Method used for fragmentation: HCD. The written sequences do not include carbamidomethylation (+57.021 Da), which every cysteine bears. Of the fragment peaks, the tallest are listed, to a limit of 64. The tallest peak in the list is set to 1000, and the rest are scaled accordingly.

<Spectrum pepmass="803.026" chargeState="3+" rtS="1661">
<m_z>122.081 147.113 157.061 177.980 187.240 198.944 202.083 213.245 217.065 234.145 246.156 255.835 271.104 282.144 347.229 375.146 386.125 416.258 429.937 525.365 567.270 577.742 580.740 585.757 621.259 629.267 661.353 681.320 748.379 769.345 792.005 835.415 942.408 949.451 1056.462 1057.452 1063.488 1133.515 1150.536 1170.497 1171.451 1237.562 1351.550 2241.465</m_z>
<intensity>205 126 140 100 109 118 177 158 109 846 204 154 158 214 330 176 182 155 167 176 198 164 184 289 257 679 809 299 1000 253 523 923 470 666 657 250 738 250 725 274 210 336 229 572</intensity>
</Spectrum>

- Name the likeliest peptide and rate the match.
  PPSPSTNSSSNNSSNNSSGEQLSK
How sure: confident, 99%
Could also be: nothing close

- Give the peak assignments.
    147.113 y1
  234.145 y2
  347.229 y3
  661.353 y6
  748.379 y7
  835.415 y8
  949.451 y9
  1063.488 y10
  1150.536 y11
  1237.562 y12
  282.144 b3
  567.270 b6
  681.320 b7
  942.408 b10
  1056.462 b11
  1170.497 b12
  1133.515 y11-NH3
  202.083 int(NS)

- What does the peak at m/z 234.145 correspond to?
  m/z 234.145 = y2; the last 2 residues (SK), charge 1+.